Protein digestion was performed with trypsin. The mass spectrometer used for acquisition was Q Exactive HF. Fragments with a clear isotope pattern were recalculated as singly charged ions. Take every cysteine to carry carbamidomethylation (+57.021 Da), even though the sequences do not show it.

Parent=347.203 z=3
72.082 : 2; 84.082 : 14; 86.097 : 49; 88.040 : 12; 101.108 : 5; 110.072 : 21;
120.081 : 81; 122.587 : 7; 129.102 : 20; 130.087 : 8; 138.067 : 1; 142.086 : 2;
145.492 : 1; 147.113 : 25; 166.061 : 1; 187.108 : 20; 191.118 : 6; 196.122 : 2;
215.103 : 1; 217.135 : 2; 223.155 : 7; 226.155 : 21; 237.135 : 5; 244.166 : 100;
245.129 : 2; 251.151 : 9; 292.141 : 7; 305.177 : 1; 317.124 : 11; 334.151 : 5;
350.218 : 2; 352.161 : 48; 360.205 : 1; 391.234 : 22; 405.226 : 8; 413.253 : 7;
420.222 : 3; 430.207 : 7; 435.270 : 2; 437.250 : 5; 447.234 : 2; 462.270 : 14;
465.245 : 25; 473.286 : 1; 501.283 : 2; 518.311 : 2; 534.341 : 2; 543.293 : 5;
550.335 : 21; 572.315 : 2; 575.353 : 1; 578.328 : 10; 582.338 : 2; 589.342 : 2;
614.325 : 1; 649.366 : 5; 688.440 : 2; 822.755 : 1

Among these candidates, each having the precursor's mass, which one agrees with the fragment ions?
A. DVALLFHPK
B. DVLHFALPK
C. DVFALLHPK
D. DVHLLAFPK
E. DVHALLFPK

Answer: D
Matched b and y ions by option: 6 for A, 7 for B, 6 for C, 14 for D and 10 for E.

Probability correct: 99%
Fragment annotation:
ion	m/z
y1	147.11
y2	244.17
y2^2	122.59
y3	391.23
y3^2	196.12
y4	462.27
y5	575.35
y6	688.44
y7^2	413.25
b2	215.10
b3	352.16
b4	465.25
b5	578.33
b6	649.37
y1-18	129.10
y1-17	130.09
y2-18	226.16
b3-18	334.15
b4-18	447.23
a1	88.04
a2	187.11
a4	437.25
a5	550.34
int. FP-28	217.14
int. HL-28	223.16
int. VH	237.14
int. FP	245.13
int. HL	251.15
int. VHL	350.22
int. HLLA	435.27
V immonium	72.08
K-17 immonium	84.08
L/I immonium	86.10
K immonium	101.11
H immonium	110.07
F immonium	120.08